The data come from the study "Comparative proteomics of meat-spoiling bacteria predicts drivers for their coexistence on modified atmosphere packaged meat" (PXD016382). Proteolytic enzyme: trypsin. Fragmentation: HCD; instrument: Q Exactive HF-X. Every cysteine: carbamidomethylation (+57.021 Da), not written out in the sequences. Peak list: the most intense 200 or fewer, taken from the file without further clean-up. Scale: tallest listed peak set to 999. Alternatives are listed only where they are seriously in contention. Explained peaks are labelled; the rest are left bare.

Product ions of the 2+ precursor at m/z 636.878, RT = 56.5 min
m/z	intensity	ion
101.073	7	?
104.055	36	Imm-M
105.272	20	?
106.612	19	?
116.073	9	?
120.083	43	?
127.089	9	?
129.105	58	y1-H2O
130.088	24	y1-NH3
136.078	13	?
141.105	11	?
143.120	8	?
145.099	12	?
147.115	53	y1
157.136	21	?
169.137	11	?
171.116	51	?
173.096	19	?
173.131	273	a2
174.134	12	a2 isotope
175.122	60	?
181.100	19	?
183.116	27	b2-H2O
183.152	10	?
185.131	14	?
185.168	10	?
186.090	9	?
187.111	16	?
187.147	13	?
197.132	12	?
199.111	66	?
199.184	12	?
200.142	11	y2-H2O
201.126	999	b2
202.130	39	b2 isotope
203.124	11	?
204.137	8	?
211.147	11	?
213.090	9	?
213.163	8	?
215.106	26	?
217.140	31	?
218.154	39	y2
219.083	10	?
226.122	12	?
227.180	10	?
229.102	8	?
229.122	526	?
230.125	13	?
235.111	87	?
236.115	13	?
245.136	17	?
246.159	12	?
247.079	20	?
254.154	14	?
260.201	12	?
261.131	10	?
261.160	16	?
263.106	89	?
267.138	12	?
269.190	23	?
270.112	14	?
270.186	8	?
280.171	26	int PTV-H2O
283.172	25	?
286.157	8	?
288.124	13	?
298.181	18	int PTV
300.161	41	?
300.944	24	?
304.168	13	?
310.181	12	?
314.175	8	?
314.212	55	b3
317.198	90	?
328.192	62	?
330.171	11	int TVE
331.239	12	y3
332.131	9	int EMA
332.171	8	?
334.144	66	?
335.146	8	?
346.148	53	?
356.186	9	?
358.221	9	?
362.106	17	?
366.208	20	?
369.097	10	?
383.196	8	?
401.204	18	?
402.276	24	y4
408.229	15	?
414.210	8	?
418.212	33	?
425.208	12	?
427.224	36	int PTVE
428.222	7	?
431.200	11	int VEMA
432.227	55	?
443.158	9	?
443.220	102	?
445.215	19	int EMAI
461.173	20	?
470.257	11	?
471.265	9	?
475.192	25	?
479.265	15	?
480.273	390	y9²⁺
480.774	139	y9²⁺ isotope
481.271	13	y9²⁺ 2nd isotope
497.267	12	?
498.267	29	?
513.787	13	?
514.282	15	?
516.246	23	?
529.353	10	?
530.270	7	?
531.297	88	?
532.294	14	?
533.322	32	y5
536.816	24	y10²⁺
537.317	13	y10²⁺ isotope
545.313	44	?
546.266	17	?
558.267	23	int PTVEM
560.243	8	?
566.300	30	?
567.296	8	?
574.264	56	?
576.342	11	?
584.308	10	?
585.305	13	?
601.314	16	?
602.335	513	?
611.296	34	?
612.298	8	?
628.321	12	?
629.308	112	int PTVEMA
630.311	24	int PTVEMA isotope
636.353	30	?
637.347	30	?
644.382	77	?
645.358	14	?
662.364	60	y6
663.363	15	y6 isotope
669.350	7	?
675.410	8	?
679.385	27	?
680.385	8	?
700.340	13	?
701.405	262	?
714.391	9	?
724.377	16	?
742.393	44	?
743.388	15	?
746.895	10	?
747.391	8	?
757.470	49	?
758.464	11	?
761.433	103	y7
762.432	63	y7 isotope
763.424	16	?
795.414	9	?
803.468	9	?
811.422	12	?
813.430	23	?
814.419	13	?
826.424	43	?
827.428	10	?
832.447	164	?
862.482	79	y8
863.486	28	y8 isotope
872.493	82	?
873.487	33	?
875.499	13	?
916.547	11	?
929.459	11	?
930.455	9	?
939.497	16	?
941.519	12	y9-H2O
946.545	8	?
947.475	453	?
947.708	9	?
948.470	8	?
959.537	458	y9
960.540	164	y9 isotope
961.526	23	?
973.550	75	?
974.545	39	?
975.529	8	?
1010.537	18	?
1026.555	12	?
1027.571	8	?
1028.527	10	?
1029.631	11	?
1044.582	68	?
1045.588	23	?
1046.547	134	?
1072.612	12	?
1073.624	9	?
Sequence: SLIPTVEMAIAK (confident)
Formula: C57H101N13O17S
Calculated monoisotopic mass: 1271.7159 Da
Explained intensity: 40%
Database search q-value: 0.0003
Protein's organism: Brochothrix thermosphacta
Measured neutral mass: 1271.741 Da
Likely also present: DLVDMVGLDAAR, charge 2, m/z 637.83; its peaks: y1 175.122, b2 229.122, y2 246.159, y3 317.198, b3 328.192, y4 432.227, b4 443.220, y5 545.313, b5 574.264, y6 602.335, y7 701.405, y8 832.447, y9 947.475, y10 1046.547